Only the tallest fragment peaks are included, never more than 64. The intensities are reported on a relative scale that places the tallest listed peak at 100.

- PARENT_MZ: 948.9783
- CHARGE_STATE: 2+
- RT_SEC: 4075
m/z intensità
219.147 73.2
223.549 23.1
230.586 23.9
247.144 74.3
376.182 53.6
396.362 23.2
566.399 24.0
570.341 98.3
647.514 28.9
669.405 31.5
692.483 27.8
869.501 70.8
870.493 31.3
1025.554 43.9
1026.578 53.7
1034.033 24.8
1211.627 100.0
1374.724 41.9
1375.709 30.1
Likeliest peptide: FVEFYGEGVAEVPLANR
Reliability: very high
Competing matches: n/a
Mods: none | Precursor error: +0.1 ppm | Share of listed intensity explained: 67% | Residues whose order the peaks leave open: F1-V2, G6-E7, G8-V9, A10-E11, P13-R17
Interpreted peaks:
m/z 219.15: a2
m/z 247.14: b2
m/z 376.18: b3
m/z 570.34: y5
m/z 669.41: y6
m/z 869.50: y8
m/z 1025.55: y10
m/z 1211.63: y12
m/z 1374.72: y13

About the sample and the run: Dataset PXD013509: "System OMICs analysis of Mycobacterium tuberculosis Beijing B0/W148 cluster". Sample from Mycobacterium tuberculosis. Proteogenomic and multi-omics characterisation of Mycobacterium tuberculosis strain RUS_B0, a representative of the Beijing B0/W148 cluster, compared with reference strain H37Rv. Label-free proteomics of cultured cells was combined with genome and RNA-seq data to find expression differences, correct gene start sites and identify new genes; the H37Rv proteome came from a separate dataset. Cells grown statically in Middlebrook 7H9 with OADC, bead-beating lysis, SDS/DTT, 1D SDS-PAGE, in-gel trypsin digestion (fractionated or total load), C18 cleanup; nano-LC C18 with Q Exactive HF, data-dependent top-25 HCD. The sample: material: cells; medium: Middlebrook 7H9 with OADC; extract: whole-cell lysate, in-gel trypsin digest. The enzyme used for digestion was trypsin.